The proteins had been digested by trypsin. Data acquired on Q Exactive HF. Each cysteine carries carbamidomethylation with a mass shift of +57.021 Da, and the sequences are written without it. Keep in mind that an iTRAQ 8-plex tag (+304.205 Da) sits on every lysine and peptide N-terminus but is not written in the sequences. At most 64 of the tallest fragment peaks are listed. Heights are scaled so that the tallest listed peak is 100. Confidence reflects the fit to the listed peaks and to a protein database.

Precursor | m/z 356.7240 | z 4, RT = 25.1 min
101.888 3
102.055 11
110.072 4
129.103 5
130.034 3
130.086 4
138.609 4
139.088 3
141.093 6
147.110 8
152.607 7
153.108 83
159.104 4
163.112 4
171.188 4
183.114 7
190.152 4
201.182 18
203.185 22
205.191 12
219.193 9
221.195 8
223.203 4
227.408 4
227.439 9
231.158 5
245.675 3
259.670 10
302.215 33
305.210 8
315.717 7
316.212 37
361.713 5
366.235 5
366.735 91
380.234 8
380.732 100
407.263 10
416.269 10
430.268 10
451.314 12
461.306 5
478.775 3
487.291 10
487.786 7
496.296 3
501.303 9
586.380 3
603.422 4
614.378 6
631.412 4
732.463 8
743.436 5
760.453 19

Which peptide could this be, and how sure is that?
RGLEVNK
Confidence in the match: 99%
Alternatives: none found

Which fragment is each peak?
102.055 -> immonium E, 231.158 -> b1^2, 259.670 -> b2^2, 305.210 -> cleaved tag, 316.212 -> b3^2, 380.732 -> b4^2, 430.268 -> b5^2, 451.314 -> y1, 461.306 -> b1, 478.775 -> b6-17^2, 487.291 -> b6^2, 501.303 -> b2-17, 603.422 -> a3, 614.378 -> b3-17, 631.412 -> b3, 732.463 -> a4, 743.436 -> b4-17, 760.453 -> b4

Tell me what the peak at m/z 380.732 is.
The ion observed at m/z 380.732 is b4^2. It represents the first 4 residues (RGLE), charge 2+.

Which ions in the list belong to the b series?
b1, b2, b3, b4, b5 and b6.